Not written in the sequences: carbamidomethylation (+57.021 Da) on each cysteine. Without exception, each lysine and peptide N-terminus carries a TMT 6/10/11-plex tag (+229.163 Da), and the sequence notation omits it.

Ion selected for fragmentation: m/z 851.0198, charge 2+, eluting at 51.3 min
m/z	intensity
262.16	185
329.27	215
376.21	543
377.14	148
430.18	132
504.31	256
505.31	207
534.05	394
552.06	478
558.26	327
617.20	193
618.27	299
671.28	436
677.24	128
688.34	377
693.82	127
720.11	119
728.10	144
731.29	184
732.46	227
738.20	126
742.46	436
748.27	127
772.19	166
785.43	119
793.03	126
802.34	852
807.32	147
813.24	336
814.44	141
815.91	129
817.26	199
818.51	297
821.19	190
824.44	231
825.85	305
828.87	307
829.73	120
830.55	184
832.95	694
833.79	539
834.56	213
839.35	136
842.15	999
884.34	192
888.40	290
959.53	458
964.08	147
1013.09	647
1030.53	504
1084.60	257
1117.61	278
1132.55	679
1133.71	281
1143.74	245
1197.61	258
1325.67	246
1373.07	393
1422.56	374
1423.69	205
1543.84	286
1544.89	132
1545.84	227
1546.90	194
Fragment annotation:
y1 376.21
y2 504.31
y3 617.20
y4 688.34
y5 817.26
y6 888.40
y7 959.53
y8 1030.53
y9 1143.74
b1 329.27
b2 430.18
b3 558.26
b4 671.28
b5 742.46
b6 813.24
b7 884.34
b9 1084.60
b10 1197.61
b11 1325.67
a6 785.43
parent-H2O(2+) 842.15
y1+i 377.14
b6+i 814.44
Candidate: VTQLAAAEALQK
Probability correct: 99%
Not ruled out: none in contention
PTMs: only the fixed ones
Chemical formula: C70[13C]8H135N17[15N]2O22
Theoretical neutral mass: 1700.0238 Da
Intensity explained: 39%
Protein: Nicastrin (NCSTN, Q92542)
Protein's organism: Homo sapiens
Order not shown by the fragments: none

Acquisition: The biological source of the sample is Homo sapiens. The study maps proteins near the angiotensin II type 1 receptor (AT1R) after stimulation with six ligands of different bias (full agonist, partial agonist, G protein-biased and beta-arrestin-biased agonists) at 90 s, 10 min and 60 min, using APEX peroxidase proximity labeling in receptor-overexpressing cells. Biotinylated proteins were enriched and quantified by multiplexed TMT proteomics, with four independent experiments per time point. Sample conditions: material: cells (streptavidin-enriched proximity-labeled proteins); genotype: doxycycline-inducible AT1R-APEX overexpression; extract: biotin-streptavidin enrichment; method: TMT multiplexed labeling, Orbitrap. The protease here was trypsin. The technique used to fragment the peptides was CID. Expect fragment mass errors of up to 0.5 m/z.